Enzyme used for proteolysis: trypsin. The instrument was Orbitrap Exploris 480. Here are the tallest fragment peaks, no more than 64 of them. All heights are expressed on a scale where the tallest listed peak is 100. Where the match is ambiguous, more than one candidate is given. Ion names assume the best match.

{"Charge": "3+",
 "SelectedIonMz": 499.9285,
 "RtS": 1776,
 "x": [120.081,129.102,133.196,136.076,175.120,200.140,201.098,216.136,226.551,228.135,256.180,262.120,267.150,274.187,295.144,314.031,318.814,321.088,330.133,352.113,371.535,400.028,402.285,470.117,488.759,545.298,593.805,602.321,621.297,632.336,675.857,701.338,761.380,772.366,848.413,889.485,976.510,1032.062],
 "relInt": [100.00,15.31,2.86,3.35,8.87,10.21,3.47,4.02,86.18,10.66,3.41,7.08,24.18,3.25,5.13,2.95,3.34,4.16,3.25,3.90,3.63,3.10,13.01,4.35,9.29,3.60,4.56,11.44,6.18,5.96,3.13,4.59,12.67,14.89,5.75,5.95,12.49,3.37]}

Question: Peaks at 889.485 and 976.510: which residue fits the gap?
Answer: The observed gap, 87.025, agrees with the residue mass of serine (S), 87.032.

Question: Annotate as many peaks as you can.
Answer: 120.081 [immonium F] | 129.102 [y1-H2O] | 200.140 [NL-CO internal] | 216.136 [SK internal] | 228.135 [NL internal] | 256.180 [VR internal] | 262.120 [FN internal] | 267.150 [a2] | 295.144 [b2] | 330.133 [DDV internal] | 402.285 [y3] | 488.759 [y8(2+)] | 545.298 [y9(2+)] | 593.805 [y10-NH3(2+)] | 602.321 [y10(2+)] | 632.336 [y5] | 675.857 [y11(2+)] | 761.380 [y6] | 889.485 [y7] | 976.510 [y8]

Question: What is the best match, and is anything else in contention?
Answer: FFNLSKEDDVRK [99%]